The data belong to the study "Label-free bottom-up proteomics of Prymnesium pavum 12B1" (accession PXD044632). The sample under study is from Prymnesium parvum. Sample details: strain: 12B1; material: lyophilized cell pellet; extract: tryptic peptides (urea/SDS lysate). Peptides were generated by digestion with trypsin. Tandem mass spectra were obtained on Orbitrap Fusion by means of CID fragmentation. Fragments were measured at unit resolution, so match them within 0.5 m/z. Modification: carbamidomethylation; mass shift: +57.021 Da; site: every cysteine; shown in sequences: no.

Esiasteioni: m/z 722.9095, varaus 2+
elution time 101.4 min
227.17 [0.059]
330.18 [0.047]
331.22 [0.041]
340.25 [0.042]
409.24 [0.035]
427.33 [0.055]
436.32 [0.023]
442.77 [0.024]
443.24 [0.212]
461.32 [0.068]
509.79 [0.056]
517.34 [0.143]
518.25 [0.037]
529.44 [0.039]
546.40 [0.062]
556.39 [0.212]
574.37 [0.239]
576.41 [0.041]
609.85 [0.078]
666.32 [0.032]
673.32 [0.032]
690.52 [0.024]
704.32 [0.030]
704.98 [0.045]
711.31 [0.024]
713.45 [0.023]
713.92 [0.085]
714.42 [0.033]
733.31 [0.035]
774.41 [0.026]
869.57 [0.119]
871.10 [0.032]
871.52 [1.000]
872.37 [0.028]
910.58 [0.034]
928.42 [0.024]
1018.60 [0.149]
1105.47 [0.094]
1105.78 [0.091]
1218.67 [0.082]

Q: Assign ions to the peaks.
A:
331.22 → y3 +GVR
517.34 → y5 +GE
673.32 → y7 +GV
774.41 → y8 +T
871.52 → y9 +P
436.32 → y9(2+)
1018.60 → y10 +F
509.79 → y10(2+)
1105.47 → y11 +S
1218.67 → y12 +L
609.85 → y12(2+)
666.32 → y13(2+) +L
227.17 → b2 +LL
340.25 → b3 +L
427.33 → b4 +S
574.37 → b5 +F
443.24 → y4-NH3
409.24 → b4-H2O
556.39 → b5-H2O
910.58 → b9-H2O
546.40 → a5
713.92 → precursor-H2O(2+)
518.25 → y5 13C
872.37 → y9 13C

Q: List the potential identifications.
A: LLLSFPTGVGEGVR 0.99

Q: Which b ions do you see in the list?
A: b2, b3, b4 and b5.

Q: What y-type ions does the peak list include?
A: y3, y5, y7, y8, y9, y10, y11, y12 and y13.